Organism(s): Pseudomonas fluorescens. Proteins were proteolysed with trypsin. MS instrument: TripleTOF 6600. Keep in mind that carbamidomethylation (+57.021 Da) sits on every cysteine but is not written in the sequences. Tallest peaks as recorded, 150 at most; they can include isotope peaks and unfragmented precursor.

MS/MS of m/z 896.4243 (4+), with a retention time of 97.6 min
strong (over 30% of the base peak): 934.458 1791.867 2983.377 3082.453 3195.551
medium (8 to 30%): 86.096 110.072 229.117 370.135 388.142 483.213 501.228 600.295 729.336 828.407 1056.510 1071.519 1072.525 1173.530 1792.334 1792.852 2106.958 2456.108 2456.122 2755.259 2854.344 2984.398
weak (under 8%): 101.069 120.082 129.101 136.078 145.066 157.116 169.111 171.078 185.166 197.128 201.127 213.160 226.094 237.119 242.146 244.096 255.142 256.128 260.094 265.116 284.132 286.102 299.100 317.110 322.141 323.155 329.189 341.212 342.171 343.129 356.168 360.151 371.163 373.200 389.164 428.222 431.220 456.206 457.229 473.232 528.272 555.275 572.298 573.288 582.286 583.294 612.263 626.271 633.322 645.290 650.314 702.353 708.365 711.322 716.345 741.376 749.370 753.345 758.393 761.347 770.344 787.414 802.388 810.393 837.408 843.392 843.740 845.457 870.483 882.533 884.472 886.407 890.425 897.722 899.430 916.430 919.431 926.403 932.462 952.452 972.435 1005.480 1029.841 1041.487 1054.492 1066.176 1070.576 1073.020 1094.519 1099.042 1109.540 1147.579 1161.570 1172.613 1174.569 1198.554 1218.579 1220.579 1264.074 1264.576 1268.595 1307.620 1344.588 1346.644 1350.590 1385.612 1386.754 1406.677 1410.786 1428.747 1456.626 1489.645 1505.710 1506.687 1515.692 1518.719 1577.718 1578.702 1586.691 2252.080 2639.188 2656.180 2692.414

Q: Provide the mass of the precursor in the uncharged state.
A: The neutral mass is 3581.668 Da, from (m/z − 1.00728) × 4.

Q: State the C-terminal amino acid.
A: R, that is, arginine.

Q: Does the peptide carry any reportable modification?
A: No modifications to list.

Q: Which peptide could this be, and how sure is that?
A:
1) SGDGALVEVVEAPDHPWFVACQFHPEFTSTPR [99%]

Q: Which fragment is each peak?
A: immonium L/I 86.096 | immonium Q 101.069 | immonium H 110.072 | immonium F 120.082 | LV internal 213.160 | VE internal 229.117 | y2-NH3 255.142 | b4-H2O 299.100 | b4 317.110 | a5 360.151 | b5-H2O 370.135 | b5 388.142 | EVVE internal 457.229 | a6 473.232 | b6-H2O 483.213 | b6 501.228 | a7 572.298 | b7-H2O 582.286 | b7-H2O M+1 583.294 | b7 600.295 | y6 708.365 | b8-H2O 711.322 | b8 729.336 | PWFVAC internal 761.347 | b9-H2O 810.393 | b9 828.407 | y7 837.408 | y8 934.458 | y16²⁺ 1005.480 | y9-NH3 1054.492 | b11 1056.510 | y9 1071.519 | y9 M+1 1072.525 | b12-H2O 1109.540 | y10 1218.579 | y21²⁺ 1264.074 | y21²⁺ M+1 1264.576 | y11 1346.644 | y12-NH3 1489.645 | y12 1506.687 | y13 1577.718 | y17 2106.958 | y20 2456.122 | y22-NH3 2639.188 | y22 2656.180 | y23 2755.259 | y24 2854.344 | y25 2983.377 | y25 M+1 2984.398 | y26 3082.453 | y27 3195.551

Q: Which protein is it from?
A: CTP synthase (pyrG, C3K6H4), residues 491 to 522.